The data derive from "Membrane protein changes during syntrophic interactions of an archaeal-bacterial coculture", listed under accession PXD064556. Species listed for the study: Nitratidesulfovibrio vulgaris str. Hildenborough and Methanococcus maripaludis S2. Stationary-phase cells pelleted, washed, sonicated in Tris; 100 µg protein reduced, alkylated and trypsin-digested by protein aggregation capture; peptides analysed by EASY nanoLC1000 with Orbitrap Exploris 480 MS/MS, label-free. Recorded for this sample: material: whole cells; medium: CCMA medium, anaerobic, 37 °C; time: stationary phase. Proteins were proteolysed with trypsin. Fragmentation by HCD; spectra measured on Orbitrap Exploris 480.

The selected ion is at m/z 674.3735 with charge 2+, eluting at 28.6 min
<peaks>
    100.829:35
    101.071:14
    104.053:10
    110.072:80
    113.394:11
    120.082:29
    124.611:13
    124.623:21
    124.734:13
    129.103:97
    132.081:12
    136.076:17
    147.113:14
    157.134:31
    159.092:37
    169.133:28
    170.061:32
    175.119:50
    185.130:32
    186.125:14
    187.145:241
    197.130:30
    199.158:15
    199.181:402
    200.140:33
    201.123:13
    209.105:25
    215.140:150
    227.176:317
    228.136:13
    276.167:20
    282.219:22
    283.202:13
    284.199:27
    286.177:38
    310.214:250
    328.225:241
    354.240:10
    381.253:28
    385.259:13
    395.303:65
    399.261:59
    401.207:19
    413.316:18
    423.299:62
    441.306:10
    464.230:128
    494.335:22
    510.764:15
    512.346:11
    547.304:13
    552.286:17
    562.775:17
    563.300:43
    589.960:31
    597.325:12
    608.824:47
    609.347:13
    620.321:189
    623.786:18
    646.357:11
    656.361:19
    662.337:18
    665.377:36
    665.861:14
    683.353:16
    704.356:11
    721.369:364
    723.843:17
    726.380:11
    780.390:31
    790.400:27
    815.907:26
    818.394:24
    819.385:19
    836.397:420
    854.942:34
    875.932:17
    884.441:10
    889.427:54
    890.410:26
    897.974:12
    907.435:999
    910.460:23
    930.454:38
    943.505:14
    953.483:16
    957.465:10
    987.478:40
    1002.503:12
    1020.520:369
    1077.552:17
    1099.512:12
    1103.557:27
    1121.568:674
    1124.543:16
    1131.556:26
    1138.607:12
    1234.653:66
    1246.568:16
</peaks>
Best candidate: ILTIADTGVGMTR
Confidence: 0.99
PTMs: none; Formula: C57H102N16O19S; Precursor mass error: +7.2 ppm; Intensity explained: 79%; Cleavages seen: 11 of 12; From protein: Chaperone protein HtpG (htpG, Q728G0); Protein positions: 76-88; Observed mass: 1346.732 Da; Residues whose order the peaks leave open: G10-M11
Assigned peaks: 104.05: immonium M; 157.13: IA-CO internal; 175.12: y1; 185.13: IA internal; 187.15: LT-CO internal; 197.13: LT-H2O internal; 199.18: a2; 215.14: LT internal; 227.18: b2; 276.17: y2; 286.18: TIA internal; 310.21: b3-H2O; 328.23: b3; 399.26: LTIA internal; 401.21: TIAD internal; 413.32: a4; 423.30: b4-H2O; 441.31: b4; 464.23: y4; 494.34: b5-H2O; 510.76: y10(2+); 512.35: b5; 552.29: y11-H2O(2+); 563.30: y5; 608.82: y12-H2O(2+); 620.32: y6; 665.86: parent-NH3(2+); 721.37: y7; 836.40: y8; 889.43: y9-H2O; 890.41: y9-NH3; 907.44: y9; 1002.50: y10-H2O; 1020.52: y10; 1103.56: y11-H2O; 1121.57: y11; 1234.65: y12